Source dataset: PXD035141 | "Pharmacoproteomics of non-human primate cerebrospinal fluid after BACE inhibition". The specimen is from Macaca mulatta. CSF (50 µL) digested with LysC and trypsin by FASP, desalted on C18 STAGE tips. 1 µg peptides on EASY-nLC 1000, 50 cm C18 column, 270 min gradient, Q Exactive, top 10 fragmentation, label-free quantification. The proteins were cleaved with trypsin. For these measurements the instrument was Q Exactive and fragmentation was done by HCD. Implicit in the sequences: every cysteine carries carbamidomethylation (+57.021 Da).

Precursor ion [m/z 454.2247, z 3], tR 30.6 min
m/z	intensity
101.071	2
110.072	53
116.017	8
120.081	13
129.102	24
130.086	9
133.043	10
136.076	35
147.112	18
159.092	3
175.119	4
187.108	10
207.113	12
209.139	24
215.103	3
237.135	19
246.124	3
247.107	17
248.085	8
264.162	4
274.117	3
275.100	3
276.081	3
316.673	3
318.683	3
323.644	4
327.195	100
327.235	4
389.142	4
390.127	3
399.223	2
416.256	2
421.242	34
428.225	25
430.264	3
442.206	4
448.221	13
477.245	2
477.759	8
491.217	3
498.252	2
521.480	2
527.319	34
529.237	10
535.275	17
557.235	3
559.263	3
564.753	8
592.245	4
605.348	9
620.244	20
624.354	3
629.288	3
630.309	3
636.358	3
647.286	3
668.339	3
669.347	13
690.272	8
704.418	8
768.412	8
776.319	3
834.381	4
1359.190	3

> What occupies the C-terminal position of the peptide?
Arginine, written R.

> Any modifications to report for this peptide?
The answer is no.

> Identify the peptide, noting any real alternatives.
QYDVSDPQRPR (prob. 0.99)

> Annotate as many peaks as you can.
101.071 a1
136.076 imm. Y
175.119 y1
274.117 b2-H2O
275.100 b2-NH3
318.683 y5-NH3++
327.195 y5++
389.142 b3-H2O
390.127 b3-NH3
428.225 y7++
448.221 precursor-H2O+++
477.759 y8++
535.275 y9++
636.358 y5-NH3
690.272 b6-H2O
768.412 y6

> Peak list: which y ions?
y1, y5, y6, y7, y8 and y9.

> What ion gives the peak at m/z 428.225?
Ion y7++ is the peak at m/z 428.225: the last 7 residues (SDPQRPR), charge 2+.